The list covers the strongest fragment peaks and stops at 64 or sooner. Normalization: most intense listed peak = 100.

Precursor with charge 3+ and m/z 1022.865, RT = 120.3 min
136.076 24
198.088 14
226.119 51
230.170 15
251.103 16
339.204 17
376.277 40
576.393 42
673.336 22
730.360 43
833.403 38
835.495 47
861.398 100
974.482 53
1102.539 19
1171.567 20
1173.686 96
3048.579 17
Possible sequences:
1. [+229.1629]-DGVGDGMLQSVVDYEVPQIMQSIK[+229.1629], fairly high
Theoretical neutral mass: 3065.5819 Da
Matched intensity: 93%
Backbone bonds with an ion: 9 of 23
Taxon: Danio rerio
Neutral mass: 3065.573 Da
Residues whose order the peaks leave open: D1-D5, S10-V16, P17-I19, M20-Q21, S22-I23
Explained peaks: imm. Y at 136.08; int PQ at 226.12; cleaved tag at 230.17; int PQI at 339.20; y1 at 376.28; y3 at 576.39; b5 at 673.34; b6 at 730.36; a7 at 833.40; y5 at 835.50; b7 at 861.40; b8 at 974.48; b9 at 1102.54; b10-H2O at 1171.57; y8 at 1173.69

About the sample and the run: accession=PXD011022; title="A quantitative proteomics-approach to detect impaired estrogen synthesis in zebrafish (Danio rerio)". This one is from Danio rerio. Sample details: material: testis; time: 21 days exposure. Protein digestion was performed with trypsin. These spectra were measured on Q Exactive.